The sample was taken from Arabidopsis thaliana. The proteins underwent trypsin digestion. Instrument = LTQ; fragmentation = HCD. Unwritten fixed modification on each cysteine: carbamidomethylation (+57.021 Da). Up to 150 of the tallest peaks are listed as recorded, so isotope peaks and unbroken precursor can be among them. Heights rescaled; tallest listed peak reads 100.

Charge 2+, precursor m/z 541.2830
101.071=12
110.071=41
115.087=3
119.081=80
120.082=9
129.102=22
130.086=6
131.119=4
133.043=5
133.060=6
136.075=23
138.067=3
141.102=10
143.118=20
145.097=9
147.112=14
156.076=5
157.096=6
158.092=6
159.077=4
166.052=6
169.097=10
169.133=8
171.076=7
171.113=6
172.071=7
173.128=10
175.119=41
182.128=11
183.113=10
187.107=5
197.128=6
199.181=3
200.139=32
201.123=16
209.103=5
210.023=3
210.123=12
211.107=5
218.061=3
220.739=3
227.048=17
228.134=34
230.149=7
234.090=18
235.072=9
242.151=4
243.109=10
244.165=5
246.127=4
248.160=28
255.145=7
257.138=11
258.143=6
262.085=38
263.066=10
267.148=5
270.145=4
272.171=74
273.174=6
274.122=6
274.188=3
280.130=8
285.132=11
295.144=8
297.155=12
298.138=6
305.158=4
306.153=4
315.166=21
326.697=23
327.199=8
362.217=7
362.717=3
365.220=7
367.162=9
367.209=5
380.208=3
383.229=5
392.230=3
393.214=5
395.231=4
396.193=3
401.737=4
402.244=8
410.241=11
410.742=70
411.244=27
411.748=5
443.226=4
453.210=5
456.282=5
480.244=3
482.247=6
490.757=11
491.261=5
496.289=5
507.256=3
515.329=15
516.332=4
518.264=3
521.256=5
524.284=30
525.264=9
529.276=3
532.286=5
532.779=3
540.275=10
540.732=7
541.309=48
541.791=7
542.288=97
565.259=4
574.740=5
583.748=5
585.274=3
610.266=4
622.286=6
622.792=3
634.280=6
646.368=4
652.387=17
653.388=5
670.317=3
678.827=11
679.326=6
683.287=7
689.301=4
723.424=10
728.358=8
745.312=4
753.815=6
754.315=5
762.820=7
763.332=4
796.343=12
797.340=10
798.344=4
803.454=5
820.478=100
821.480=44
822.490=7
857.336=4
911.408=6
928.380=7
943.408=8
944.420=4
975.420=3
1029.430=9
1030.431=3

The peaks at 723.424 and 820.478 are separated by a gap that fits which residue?
The gap comes to 97.054. The residue that fits is proline (P), residue mass 97.053.

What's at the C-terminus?
R = arginine.

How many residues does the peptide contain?
The peptide has 9 residues.

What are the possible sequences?
1. TCPAHLQVR 0.99

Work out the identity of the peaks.
175.119 -> y1, 274.188 -> y2, 402.244 -> y3, 515.329 -> y4, 652.387 -> y5, 326.697 -> y5^2, 723.424 -> y6, 362.217 -> y6^2, 820.478 -> y7, 410.742 -> y7^2, 490.757 -> y8^2, 262.085 -> b2, 158.092 -> y1-NH3, 803.454 -> y7-NH3, 482.247 -> y8-NH3^2, 234.090 -> a2, 306.153 -> PAH internal, 646.368 -> PAHLQV internal, 101.071 -> immonium Q, 110.071 -> immonium H, 133.043 -> immonium C(cam), 327.199 -> y5^2 iso1, 362.717 -> y6^2 iso1, 411.244 -> y7^2 iso1, 411.748 -> y7^2 iso2, 491.261 -> y8^2 iso1, 516.332 -> y4 iso1, 653.388 -> y5 iso1, 821.480 -> y7 iso1, 822.490 -> y7 iso2

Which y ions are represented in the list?
y1, y2, y3, y4, y5, y6, y7 and y8.

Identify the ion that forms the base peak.
The ion y7 gives the peak at m/z 820.478; it corresponds to the last 7 residues (PAHLQVR), charge 1+.

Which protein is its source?
Pathogenesis-related thaumatin superfamily protein (At2g28790, A0A1P8B068), residues 191 to 199; the same sequence is also encoded elsewhere (other genes: 2).

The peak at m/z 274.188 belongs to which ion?
The ion at m/z 274.188 is y2, corresponding to the last 2 residues (VR), charge 1+.